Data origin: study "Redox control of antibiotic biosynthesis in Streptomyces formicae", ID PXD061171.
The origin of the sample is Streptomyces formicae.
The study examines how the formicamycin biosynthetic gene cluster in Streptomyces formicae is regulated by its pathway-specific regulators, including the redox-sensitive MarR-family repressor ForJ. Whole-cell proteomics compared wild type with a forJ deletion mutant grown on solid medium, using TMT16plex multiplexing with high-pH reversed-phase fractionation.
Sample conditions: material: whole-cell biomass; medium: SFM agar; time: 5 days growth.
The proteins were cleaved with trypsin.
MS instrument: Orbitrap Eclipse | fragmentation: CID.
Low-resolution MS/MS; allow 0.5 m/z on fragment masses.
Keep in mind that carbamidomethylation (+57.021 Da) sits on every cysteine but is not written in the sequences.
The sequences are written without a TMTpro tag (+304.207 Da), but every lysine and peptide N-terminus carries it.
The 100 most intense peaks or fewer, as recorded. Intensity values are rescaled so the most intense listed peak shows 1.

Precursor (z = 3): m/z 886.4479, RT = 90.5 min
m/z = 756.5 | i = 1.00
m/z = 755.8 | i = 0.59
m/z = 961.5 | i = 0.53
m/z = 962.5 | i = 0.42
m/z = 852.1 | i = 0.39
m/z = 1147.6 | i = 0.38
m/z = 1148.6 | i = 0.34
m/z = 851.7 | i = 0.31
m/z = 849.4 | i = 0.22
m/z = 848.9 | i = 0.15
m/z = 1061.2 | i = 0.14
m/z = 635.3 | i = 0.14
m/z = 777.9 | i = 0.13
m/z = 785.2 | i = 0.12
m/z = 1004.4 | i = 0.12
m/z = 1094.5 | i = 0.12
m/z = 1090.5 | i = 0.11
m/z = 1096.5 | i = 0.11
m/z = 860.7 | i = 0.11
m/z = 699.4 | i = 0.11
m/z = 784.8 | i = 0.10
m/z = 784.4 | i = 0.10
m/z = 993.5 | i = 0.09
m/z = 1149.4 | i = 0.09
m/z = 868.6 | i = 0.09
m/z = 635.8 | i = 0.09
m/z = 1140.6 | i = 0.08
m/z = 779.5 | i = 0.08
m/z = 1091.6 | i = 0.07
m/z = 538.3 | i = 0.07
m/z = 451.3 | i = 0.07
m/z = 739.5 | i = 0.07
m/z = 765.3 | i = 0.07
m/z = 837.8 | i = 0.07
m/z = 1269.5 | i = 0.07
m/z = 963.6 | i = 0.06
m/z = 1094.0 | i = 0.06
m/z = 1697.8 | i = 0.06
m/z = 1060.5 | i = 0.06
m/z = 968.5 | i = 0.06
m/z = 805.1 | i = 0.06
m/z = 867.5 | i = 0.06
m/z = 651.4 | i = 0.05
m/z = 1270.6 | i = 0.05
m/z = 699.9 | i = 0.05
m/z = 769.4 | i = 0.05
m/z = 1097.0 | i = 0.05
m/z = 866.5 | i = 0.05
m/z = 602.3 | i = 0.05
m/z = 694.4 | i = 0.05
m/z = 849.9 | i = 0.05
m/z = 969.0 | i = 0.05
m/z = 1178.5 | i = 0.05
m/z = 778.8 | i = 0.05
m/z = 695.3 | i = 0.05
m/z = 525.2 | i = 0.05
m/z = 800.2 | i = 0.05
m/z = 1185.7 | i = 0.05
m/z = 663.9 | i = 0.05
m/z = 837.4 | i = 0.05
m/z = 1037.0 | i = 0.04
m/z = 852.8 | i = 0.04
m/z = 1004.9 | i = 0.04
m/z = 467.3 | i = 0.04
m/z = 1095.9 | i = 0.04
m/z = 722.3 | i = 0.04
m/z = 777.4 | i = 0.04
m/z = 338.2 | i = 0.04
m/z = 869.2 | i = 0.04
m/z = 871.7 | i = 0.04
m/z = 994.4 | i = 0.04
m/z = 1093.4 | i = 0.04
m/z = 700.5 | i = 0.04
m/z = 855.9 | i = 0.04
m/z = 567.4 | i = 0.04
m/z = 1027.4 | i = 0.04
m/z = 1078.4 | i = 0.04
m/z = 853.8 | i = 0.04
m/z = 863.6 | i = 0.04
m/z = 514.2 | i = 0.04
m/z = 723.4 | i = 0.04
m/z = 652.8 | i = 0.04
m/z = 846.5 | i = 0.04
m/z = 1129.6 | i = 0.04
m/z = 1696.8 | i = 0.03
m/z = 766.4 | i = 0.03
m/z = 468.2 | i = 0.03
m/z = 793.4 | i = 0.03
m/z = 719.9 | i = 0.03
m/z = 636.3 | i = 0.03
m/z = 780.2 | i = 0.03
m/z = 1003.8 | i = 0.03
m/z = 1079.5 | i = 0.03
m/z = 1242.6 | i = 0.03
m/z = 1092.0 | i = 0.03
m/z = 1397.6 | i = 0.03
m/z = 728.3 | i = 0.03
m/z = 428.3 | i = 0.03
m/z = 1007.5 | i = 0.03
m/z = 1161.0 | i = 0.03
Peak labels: y2 at 338.2; y3 at 467.3; y4 at 538.3; b8 2+ at 635.3; y5 at 651.4; b9 2+ at 699.4; y6 at 722.3; b4 at 739.5; b10 2+ at 755.8; b11 2+ at 784.8; y7 at 793.4; y8-H2O at 846.5; b12 2+ at 848.9; b5 at 867.5; y9 at 961.5; b15 2+ at 968.5; b16 2+ at 1004.4; b6 at 1027.4; y10 at 1090.5; y10 M+1 at 1091.6; b18 2+ at 1096.5; b7 at 1140.6; y11 at 1147.6; y11 M+1 at 1148.6; b8 at 1269.5; b8 M+1 at 1270.6; b9 at 1397.6; b12 at 1696.8
Top candidate: YEAAQCLEQLGEPAAALAEYR (confidence 0.99)
Calculated monoisotopic mass: 2656.3128 Da | Error: +3.4 ppm | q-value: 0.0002 | From protein: non-specific serine/threonine protein kinase (KY5_3300c, A0A291Q9T1) | Protein positions: 419-439 | Species: Streptomyces formicae